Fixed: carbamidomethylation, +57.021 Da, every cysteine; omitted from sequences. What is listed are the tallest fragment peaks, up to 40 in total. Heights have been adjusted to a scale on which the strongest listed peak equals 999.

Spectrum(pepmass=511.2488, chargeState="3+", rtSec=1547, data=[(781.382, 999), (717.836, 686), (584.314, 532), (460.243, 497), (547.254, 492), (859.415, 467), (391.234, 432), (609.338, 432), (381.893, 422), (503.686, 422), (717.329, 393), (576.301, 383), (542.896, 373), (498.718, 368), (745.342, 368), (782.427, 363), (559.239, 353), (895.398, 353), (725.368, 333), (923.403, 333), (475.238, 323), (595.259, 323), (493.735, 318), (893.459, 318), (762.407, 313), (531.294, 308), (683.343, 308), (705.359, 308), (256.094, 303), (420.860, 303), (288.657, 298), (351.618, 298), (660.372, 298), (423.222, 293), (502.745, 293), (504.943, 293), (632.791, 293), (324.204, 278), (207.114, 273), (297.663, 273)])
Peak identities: y3 +FPK at 391.23 | y5 +AF at 609.34 | y7 +GD at 781.38 | b4 at 475.24 | b8 at 923.40 | a8 at 895.40
ID: VHHTFEGDAFFPK 0.90
Intensity explained: 19%
Measured neutral mass: 1530.725 Da

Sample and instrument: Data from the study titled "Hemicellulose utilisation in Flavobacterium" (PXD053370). Organism(s): Flavobacterium sp. F52. Cultures harvested at mid-late growth, lysed by boiling in LDS buffer, single SDS-PAGE gel band excised, reduced/alkylated, trypsin digested; nanoLC-ESI-MS/MS on Orbitrap Fusion, 60 min gradient, 25 cm column; MaxQuant LFQ. Conditions of this sample: strain: DSM2064 (UW101); material: whole cells; medium: minimal A medium with xyloglucan. The digest was prepared with trypsin. Spectra from Orbitrap Fusion.